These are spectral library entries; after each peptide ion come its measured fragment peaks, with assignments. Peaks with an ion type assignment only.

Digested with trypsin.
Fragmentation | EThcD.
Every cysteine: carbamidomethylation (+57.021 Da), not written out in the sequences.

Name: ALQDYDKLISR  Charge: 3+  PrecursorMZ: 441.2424
157.133 26 a2
185.128 68 b2
313.187 21 b3
569.298 100 y9++
600.395 48 z5
723.330 47 c6
851.425 39 c7
993.511 58 z8
1164.624 44 c10
ID confidence: high

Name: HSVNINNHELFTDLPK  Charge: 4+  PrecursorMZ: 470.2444
357.249 11 y3
438.209 19 b4
465.740 86 parent-H2O++++
465.991 100 parent-H2O++++ iso1
467.235 22 c8++
531.756 29 c9++
568.318 17 c5
571.272 13 b10-NH3++
573.323 25 y5
579.785 34 b10++
588.299 17 c10++
599.304 26 z10++
653.320 18 b11++
656.325 23 z11++
661.832 18 c11++
664.334 39 y11++
682.362 32 c6
712.357 12 c12++
712.861 23 z12++
769.874 29 c13++
817.456 15 z7
862.937 12 z15++
946.501 14 z8
ID confidence: high